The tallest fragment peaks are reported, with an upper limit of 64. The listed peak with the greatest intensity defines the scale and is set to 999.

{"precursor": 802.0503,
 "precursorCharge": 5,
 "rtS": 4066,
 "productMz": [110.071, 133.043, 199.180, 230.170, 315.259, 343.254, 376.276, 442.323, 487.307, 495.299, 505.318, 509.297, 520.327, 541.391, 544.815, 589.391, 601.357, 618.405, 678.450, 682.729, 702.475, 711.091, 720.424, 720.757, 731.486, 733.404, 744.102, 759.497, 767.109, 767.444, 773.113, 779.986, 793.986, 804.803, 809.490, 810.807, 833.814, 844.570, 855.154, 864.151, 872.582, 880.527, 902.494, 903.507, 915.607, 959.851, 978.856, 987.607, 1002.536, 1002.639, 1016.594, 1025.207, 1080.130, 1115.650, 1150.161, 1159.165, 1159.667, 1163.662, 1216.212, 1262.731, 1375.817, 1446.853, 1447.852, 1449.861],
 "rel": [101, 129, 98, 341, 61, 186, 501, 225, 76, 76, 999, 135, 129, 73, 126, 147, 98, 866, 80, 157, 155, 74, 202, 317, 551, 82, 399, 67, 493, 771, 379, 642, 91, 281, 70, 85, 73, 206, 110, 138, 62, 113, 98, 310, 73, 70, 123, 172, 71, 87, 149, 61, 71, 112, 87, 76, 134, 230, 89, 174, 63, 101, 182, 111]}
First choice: (tmt)-IVVHMAHALK(tmt)PGEFGLASIC(cam)N(deam)GGGGASALLIEK(tmt)
Probability correct: 0.80
Measured neutral mass: 4005.215 Da
Labelled peaks:
* 505.318 = y2+
* 618.405 = y3+
* 779.986 = b10++
* 731.486 = y4+
* 376.276 = y1+
* 744.102 = b17+++
* 773.113 = b18+++
* 230.170 = intact tag
* 720.757 = b16+++ isotope
* 442.323 = b2+
* 844.570 = y5+
* 720.424 = b16+++
* 343.254 = b1+
* 682.729 = b15+++
* 864.151 = b20+++
* 509.297 = b7++
* 1159.667 = b18++ isotope
* 520.327 = b10+++
* 133.043 = imm. C(cam)
* 544.815 = b8++
* 880.527 = b6+
* 1115.650 = b17++
* 110.071 = imm. H
* 601.357 = b9++
* 902.494 = b21+++
* 1150.161 = b18-H2O++
* 1002.639 = y7+
* 810.807 = b19+++
* 678.450 = b4+
* 1159.165 = b18++
* 487.307 = y2-H2O+
* 915.607 = y6+
* 541.391 = b3+
* 1080.130 = b16++
* 809.490 = b5+
* 315.259 = a1+

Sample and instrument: The analysed material came from Mus musculus. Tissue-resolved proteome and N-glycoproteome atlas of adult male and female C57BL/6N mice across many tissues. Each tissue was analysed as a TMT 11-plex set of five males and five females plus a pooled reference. Experimental condition: strain: C57BL/6N; sex: male and female mixed in TMT set. Proteins were subjected to digestion with trypsin. Instrument and fragmentation method: Orbitrap Exploris 240, HCD.